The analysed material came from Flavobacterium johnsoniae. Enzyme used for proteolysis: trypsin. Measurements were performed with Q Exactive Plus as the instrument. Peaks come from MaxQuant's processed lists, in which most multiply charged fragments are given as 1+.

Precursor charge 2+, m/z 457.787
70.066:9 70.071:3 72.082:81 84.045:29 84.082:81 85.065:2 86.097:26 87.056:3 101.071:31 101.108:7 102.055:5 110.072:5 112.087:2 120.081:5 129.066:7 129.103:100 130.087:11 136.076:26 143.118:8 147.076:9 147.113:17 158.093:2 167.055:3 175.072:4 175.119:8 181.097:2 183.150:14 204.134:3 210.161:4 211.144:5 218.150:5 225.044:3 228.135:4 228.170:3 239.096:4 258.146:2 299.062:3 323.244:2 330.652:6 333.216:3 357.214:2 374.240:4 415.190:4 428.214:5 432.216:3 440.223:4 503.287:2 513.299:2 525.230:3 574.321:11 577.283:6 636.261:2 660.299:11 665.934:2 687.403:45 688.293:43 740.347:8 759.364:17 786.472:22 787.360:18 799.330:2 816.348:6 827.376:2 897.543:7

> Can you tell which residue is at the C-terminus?
Lysine (K).

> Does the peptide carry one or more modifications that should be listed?
No.

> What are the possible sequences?
KVLAENLK
Certainty: confident
Competing matches: none

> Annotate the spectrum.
[(147.113, "y1"), (374.240, "y3"), (503.287, "y4"), (574.321, "y5"), (687.403, "y6"), (786.472, "y7"), (228.170, "b2"), (129.103, "y1-H2O"), (130.087, "y1-NH3"), (357.214, "y3-NH3"), (210.161, "b2-H2O"), (211.144, "b2-NH3"), (323.244, "b3-H2O"), (101.108, "a1"), (428.214, "int LAEN"), (72.082, "Imm-V"), (84.045, "Imm-E-H2O"), (84.082, "Imm-K-NH3"), (86.097, "Imm-L/I"), (87.056, "Imm-N"), (102.055, "Imm-E")]

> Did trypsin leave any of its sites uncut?
1, located after K1.

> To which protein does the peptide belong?
Large ribosomal subunit protein bL9 (rplI, A5FE75), residues 45 to 52.

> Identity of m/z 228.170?
m/z 228.170 is b2: the first 2 residues (KV), charge 1+.